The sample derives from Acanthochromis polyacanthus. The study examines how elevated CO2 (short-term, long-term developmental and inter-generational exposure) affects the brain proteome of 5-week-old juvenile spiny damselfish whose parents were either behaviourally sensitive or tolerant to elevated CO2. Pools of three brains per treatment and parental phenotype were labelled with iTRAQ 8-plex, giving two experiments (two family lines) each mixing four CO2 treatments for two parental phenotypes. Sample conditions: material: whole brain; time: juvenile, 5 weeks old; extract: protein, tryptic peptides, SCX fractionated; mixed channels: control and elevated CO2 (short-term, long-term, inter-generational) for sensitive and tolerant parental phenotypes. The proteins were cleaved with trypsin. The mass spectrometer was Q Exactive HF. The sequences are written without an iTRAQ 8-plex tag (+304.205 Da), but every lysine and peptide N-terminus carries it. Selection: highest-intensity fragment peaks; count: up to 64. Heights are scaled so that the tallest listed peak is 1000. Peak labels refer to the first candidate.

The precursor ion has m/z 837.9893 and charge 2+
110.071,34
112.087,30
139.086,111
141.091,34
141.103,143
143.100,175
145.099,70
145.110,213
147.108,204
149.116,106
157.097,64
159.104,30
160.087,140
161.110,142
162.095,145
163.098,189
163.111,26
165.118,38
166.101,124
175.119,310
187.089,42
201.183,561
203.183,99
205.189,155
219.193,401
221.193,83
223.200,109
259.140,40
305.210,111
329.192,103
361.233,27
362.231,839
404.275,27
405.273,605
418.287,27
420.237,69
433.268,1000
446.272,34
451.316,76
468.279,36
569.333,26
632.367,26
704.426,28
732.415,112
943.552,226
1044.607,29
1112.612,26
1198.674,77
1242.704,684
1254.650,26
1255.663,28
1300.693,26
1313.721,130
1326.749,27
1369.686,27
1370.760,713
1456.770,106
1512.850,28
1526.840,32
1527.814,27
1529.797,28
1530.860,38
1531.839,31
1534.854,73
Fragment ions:
433.268 b2
362.231 b1
1242.704 y12
405.273 a2
175.119 y1
943.552 y9
1313.721 y13
732.415 b5
305.210 intact tag
259.140 y2-NH3
446.272 y4
112.087 imm. R-NH3
1044.607 y10
632.367 y6
1112.612 b9-H2O
Peptide: GAPTTPLTSVAVTR
Certainty: secure
Also possible: nothing close
Calculated mass: 1673.9619 Da | Precursor mass error: +1.3 ppm | Matched intensity: 45% | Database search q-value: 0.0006 | Neutral mass: 1673.964 Da